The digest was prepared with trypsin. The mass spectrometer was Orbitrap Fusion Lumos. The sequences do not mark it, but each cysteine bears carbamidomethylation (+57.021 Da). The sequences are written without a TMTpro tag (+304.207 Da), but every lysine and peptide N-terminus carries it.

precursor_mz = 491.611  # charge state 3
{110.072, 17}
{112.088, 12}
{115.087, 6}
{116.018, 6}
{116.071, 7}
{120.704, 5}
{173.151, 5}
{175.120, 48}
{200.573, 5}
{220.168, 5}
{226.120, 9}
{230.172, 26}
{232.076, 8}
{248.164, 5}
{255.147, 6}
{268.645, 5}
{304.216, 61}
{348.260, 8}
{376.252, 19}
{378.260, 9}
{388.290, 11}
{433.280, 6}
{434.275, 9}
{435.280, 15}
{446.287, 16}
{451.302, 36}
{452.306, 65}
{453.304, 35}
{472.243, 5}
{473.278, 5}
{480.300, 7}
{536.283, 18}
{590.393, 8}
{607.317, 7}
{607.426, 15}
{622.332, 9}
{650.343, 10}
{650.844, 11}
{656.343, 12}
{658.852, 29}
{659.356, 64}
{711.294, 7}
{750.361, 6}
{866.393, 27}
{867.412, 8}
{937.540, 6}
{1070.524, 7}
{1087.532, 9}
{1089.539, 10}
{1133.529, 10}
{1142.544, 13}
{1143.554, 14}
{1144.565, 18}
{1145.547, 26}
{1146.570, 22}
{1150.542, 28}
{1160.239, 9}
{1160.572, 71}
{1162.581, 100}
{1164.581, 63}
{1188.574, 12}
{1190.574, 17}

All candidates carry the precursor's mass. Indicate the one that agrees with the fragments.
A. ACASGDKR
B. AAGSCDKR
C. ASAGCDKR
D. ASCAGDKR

ACASGDKR, candidate A. Number of matched b and y ions: 8 for A, 5 for B, 5 for C and 5 for D.

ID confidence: 99%
Interpreted peaks:
175.12 → y1
607.43 → y2
304.22 → y2++
937.54 → y6
376.25 → b1
536.28 → b2
607.32 → b3
866.39 → b6
590.39 → y2-NH3
348.26 → a1
112.09 → imm R-NH3